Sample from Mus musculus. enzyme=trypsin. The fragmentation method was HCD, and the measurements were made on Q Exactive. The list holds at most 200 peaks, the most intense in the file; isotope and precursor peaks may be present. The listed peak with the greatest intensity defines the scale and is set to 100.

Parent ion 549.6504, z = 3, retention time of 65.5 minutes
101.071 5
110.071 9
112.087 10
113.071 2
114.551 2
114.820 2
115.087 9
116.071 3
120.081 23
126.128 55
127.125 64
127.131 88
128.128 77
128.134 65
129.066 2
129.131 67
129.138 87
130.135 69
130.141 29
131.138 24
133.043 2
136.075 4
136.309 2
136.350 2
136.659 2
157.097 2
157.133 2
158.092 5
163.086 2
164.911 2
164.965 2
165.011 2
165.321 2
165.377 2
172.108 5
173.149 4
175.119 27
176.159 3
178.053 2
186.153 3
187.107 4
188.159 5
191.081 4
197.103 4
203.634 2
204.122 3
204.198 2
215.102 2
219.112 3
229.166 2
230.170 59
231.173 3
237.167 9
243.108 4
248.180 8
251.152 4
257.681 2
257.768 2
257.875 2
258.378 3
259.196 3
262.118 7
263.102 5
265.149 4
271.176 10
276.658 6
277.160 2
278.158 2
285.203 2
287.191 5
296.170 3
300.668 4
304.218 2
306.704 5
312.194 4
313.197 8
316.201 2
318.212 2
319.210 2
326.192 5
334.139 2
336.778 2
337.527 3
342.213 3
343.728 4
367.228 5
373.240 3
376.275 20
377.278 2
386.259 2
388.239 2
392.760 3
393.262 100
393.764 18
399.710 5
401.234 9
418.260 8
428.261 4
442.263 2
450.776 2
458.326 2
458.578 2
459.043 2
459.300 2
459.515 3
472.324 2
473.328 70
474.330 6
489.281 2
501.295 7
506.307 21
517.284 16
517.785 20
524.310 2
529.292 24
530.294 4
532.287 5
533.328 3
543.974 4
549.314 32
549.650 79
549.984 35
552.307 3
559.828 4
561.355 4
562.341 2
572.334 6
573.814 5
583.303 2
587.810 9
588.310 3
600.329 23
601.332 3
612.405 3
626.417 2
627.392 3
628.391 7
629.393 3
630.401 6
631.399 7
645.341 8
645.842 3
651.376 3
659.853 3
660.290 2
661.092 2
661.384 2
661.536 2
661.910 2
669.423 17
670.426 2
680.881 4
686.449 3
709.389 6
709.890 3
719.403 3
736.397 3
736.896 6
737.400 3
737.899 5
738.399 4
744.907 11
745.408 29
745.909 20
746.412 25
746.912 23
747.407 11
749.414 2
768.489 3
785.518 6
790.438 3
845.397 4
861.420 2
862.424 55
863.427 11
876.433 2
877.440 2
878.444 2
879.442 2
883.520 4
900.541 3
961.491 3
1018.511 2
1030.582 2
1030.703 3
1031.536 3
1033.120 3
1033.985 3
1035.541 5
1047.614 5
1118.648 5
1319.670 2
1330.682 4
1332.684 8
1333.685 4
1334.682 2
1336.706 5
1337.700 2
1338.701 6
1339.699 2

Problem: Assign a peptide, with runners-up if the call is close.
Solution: (tmt)-GNQAFDVGRPK(tmt)
Estimated confidence: 99%

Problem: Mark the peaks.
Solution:
m/z 101.07: imm(Q)
m/z 112.09: imm(R-NH3)
m/z 120.08: imm(F)
m/z 126.13: reporter ion
m/z 127.13: reporter ion
m/z 127.13: reporter ion
m/z 128.13: reporter ion
m/z 128.13: reporter ion
m/z 129.13: reporter ion
m/z 129.14: reporter ion
m/z 130.14: reporter ion
m/z 130.14: reporter ion
m/z 131.14: reporter ion
m/z 157.10: internal VG
m/z 187.11: internal DV-CO
m/z 215.10: internal DV
m/z 219.11: internal AF
m/z 230.17: cleaved tag
m/z 231.17: cleaved tag isotope
m/z 237.17: y2++
m/z 243.11: internal NQ
m/z 259.20: a1
m/z 263.10: internal FD
m/z 287.19: b1
m/z 306.70: y3-NH3++
m/z 313.20: internal VGR
m/z 334.14: internal AFD
m/z 343.73: y4++
m/z 373.24: a2
m/z 376.28: y1
m/z 377.28: y1 isotope
m/z 393.26: y5++
m/z 393.76: y5++ isotope
m/z 401.23: b2
m/z 442.26: y6-NH3++
m/z 450.78: y6++
m/z 473.33: y2
m/z 474.33: y2 isotope
m/z 501.30: a3
m/z 524.31: y7++
m/z 529.29: b3
m/z 530.29: b3 isotope
m/z 543.97: precursor-NH3+++
m/z 549.65: precursor+++
m/z 549.98: precursor+++ isotope
m/z 559.83: y8++
m/z 572.33: a4
m/z 583.30: b4-NH3
m/z 587.81: b9++
m/z 588.31: b9++ isotope
m/z 600.33: b4
m/z 601.33: b4 isotope
m/z 612.41: y3-NH3
m/z 669.42: y4-NH3
m/z 670.43: y4-NH3 isotope
m/z 680.88: y10++
m/z 686.45: y4
m/z 768.49: y5-NH3
m/z 785.52: y5
m/z 845.40: b6-NH3
m/z 862.42: b6
m/z 863.43: b6 isotope
m/z 883.52: y6-NH3
m/z 900.54: y6
m/z 961.49: b7
m/z 1018.51: b8
m/z 1030.58: y7-NH3
m/z 1047.61: y7
m/z 1118.65: y8

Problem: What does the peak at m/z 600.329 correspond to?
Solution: Peak m/z 600.329 -> b4: the first 4 residues (GNQA), charge 1+.

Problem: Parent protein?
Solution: Cation-independent mannose-6-phosphate receptor (Igf2r, Q07113), residues 234 to 244.